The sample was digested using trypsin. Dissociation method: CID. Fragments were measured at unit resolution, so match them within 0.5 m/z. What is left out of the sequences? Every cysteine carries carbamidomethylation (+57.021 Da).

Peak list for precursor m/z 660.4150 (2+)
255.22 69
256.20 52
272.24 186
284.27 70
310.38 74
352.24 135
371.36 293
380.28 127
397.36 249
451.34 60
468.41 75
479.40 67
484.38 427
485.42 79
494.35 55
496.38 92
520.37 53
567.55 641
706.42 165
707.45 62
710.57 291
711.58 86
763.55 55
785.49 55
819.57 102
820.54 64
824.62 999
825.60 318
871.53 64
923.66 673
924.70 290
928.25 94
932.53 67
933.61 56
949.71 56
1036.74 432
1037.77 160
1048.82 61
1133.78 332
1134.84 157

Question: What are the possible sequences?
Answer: WPLVNLLIVPR [very high, 99%]

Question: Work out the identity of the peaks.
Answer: 255.22 is y2-NH3 | 272.24 is y2 | 284.27 is b2 | 371.36 is y3 | 380.28 is b3-NH3 | 397.36 is b3 | 468.41 is a4 | 484.38 is y4 | 485.42 is y4 isotope | 496.38 is b4 | 567.55 is y10 2+ | 706.42 is b6-NH3 | 707.45 is b6-NH3 isotope | 710.57 is y6 | 711.58 is y6 isotope | 819.57 is b7-NH3 | 820.54 is b7-NH3 isotope | 824.62 is y7 | 825.60 is y7 isotope | 923.66 is y8 | 924.70 is y8 isotope | 932.53 is b8-NH3 | 949.71 is b8 | 1036.74 is y9 | 1037.77 is y9 isotope | 1048.82 is b9 | 1133.78 is y10 | 1134.84 is y10 isotope

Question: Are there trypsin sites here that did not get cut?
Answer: No missed cleavages.